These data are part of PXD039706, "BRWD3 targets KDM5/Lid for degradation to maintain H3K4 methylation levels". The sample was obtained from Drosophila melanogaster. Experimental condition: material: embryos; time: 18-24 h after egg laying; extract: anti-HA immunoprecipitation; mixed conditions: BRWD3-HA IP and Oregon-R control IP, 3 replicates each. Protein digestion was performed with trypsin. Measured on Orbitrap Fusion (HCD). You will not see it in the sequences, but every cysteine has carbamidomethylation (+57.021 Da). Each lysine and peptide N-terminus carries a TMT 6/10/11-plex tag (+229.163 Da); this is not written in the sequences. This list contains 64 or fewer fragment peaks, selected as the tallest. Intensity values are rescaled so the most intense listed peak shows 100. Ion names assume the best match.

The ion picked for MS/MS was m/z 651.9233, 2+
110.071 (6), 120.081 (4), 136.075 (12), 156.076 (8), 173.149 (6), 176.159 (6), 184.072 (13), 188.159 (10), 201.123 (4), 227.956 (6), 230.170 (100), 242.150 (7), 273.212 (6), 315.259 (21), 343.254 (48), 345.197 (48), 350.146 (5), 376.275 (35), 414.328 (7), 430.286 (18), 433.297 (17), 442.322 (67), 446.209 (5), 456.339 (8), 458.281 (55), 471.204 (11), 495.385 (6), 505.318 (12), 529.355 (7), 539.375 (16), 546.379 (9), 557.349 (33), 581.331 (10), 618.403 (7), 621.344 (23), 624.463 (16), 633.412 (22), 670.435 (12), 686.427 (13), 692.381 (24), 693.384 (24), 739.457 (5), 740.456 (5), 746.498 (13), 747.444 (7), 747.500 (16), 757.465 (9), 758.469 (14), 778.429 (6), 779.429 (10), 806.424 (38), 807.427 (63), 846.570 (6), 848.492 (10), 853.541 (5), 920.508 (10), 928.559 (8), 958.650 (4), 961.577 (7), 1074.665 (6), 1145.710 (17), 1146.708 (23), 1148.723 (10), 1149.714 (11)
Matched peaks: 376.275 is y1 +K, 433.297 is y2 +G, 546.379 is y3 +I, 633.412 is y4 +S, 746.498 is y5 +I, 958.650 is y7 +LV, 345.197 is b1 +D, 458.281 is b2 +L, 557.349 is b3 +V, 670.435 is b4 +I, 757.465 is b5 +S, 739.457 is b5-H2O, 430.286 is a2, 529.355 is a3, 230.170 is cleaved tag
Sequence: DLVISIGK
Certainty: 99%
Close rivals: none
Mods: only the fixed ones; Formula: C54[13C]8H109N11[15N]2O16; Theoretical neutral mass: 1301.8324 Da; Mass error: -0.3 ppm; Intensity explained: 36%; Cleavages seen: 7 of 7; Measured neutral mass: 1301.832 Da; Order not shown by the fragments: none